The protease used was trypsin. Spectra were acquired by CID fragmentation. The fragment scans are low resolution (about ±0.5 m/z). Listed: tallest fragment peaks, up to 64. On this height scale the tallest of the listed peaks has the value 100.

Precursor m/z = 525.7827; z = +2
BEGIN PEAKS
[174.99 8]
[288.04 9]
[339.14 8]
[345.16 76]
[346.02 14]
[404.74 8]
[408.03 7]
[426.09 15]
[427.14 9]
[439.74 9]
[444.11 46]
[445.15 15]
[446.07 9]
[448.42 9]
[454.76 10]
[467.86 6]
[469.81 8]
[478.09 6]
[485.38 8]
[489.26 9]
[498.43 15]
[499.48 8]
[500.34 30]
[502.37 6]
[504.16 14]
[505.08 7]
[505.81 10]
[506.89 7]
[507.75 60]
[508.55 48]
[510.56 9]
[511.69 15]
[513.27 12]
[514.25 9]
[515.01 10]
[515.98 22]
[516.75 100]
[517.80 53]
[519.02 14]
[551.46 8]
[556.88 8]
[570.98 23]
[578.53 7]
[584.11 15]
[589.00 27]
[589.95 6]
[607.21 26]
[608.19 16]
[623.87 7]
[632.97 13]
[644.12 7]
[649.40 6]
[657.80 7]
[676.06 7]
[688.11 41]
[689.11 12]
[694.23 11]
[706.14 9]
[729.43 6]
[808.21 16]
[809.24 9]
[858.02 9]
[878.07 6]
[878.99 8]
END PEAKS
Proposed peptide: ELNSYVGLR [0.99]
Formula: C46H75N13O15 | Calculated mass: 1049.5506 Da | Cleavages seen: 5 of 8 | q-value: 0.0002 | Observed mass: 1049.551 Da
Peak assignments: 174.99: y1 | 288.04: y2 | 339.14: b3-H2O | 345.16: y3 | 404.74: y7 2+ | 426.09: b4-H2O | 444.11: y4 or b4 | 516.75: precursor-H2O 2+ | 607.21: y5 or b5 | 694.23: y6 | 706.14: b6 | 808.21: y7 | 809.24: y7 isotope